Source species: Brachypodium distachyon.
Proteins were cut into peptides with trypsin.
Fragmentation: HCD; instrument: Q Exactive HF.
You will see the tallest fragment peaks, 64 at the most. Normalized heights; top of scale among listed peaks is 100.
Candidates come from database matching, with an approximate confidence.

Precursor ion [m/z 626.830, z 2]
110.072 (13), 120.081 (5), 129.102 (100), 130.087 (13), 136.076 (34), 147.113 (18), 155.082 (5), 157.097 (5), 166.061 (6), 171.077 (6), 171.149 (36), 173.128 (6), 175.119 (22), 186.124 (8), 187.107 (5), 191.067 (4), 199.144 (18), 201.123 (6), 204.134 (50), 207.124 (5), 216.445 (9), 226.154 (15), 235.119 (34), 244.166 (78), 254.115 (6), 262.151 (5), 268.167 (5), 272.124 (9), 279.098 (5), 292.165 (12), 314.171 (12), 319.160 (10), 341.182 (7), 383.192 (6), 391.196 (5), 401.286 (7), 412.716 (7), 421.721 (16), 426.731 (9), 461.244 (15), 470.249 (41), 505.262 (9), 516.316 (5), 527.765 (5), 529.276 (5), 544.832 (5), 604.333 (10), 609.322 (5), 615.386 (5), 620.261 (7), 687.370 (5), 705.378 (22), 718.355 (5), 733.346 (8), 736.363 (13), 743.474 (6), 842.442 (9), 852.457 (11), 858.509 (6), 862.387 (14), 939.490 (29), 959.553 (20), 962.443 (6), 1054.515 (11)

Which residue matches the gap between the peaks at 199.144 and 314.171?
The separation is 115.027, consistent with aspartate (D) at residue mass 115.027.

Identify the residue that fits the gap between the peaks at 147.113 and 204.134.
gap=57.021; residue=glycine (G); residue mass=57.021

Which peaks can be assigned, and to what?
Imm-H = 110.072 | y1-H2O = 129.102 | y1-NH3 = 130.087 | y1 = 147.113 | a2 = 171.149 | y2-H2O = 186.124 | y2-NH3 = 187.107 | b2 = 199.144 | y2 = 204.134 | int(VDG) = 272.124 | b3 = 314.171 | y3 = 319.160 | y8-H2O 2+ = 412.716 | y8 2+ = 421.721 | y9-H2O 2+ = 461.244 | y9 2+ = 470.249 | y5 = 505.262 | y10 2+ = 527.765 | y6 = 604.333 | y7-H2O = 687.370 | y7 = 705.378 | y8 = 842.442 | y9 = 939.490 | y10 = 1054.515

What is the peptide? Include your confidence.
1. VVDPHTVSVDGK	0.99

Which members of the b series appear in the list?
b2 and b3.

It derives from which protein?
Glutathione reductase (LOC100834653, I1H9E5), residues 197 to 208.

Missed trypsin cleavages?
Missed cleavages: none.